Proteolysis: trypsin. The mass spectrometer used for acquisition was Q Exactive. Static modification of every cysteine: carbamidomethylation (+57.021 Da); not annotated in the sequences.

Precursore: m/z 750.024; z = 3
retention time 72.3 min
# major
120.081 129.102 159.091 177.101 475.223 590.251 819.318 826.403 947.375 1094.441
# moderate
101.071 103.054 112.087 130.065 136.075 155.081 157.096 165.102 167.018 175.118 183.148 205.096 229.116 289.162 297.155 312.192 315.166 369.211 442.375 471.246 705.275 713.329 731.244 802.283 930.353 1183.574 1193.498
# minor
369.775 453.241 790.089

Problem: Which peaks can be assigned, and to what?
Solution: 101.071 = imm(Q), 112.087 = imm(R-17), 120.081 = imm(F), 129.102 = a2, 155.081 = internal-GP, 157.096 = b2, 159.091 = imm(W), 175.118 = y1, 289.162 = y2, 297.155 = b4-18, 312.192 = internal-PLT, 315.166 = b4, 369.211 = internal-GPLT, 453.241 = b6-18, 475.223 = y4, 590.251 = y5, 705.275 = y6, 802.283 = y7-17, 819.318 = y7, 930.353 = y8-17, 947.375 = y8, 1094.441 = y9, 1193.498 = y10

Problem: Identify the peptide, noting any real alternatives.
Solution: GVTGVGPLTSWVFQNDDGENR (prob. 99%)

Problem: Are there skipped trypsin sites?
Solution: Missed sites: 0.

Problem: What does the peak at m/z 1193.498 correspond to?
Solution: Ion: y10. m/z: 1193.498. Corresponds to the last 10 residues (VFQNDDGENR), charge 1+.

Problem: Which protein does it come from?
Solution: Uncharacterized protein (HMPREF9195_00579, A0AA87NTL1, Treponema medium), residues 176 to 196.

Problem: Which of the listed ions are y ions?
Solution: y1, y2, y4, y5, y6, y7, y8, y9 and y10.